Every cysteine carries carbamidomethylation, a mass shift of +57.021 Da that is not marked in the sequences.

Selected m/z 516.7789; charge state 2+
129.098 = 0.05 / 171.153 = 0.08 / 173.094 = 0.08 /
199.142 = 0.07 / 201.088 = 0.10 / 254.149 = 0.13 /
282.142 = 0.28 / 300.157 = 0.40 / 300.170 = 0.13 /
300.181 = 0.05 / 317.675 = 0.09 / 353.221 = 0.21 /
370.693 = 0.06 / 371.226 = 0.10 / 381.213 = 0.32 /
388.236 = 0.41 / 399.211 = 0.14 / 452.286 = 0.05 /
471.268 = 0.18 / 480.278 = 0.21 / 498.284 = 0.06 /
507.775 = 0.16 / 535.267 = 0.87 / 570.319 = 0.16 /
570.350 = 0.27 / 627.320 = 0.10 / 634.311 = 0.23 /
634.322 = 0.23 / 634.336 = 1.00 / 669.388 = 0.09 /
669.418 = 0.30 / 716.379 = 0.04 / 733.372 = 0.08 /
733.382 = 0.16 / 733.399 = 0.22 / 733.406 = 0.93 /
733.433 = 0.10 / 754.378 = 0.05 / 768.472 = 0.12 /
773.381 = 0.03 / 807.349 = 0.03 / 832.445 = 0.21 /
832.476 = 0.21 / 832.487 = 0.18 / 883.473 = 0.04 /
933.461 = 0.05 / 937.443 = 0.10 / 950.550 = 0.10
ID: EAVVVM[+15.9949]GGVR [near certain]
PTMs: oxidation on M6
Molecular formula: C43H77N13O14S
Error: -0.1 ppm
Cleavages seen: 5 of 9
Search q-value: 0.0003
Source protein: Leukotriene A-4 hydrolase (D915_007503, A0A4E0R355)
Residues: 165-174
Organism: Fasciola hepatica
Residues whose order the peaks leave open: E1-A2, G7-R10
Identified fragments: 173.09 a2 | 201.09 b2 | 282.14 b3-H2O | 300.16 b3 | 317.68 y6^2+ | 381.21 b4-H2O | 388.24 y4 | 471.27 y5-CH4SO | 480.28 b5-H2O | 507.78 precursor-H2O^2+ | 535.27 y5 | 627.32 b6-H2O | 634.34 y6 | 716.38 y7-NH3 | 733.40 y7 | 768.47 y8-CH4SO | 832.48 y8

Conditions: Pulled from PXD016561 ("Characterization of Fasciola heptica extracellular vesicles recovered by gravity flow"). organism=Fasciola hepatica. The sample: material: extracellular vesicles from excretory-secretory products; time: adult stage, 5 h culture; extract: gravity flow dialysis isolation. Protease for the digest: trypsin.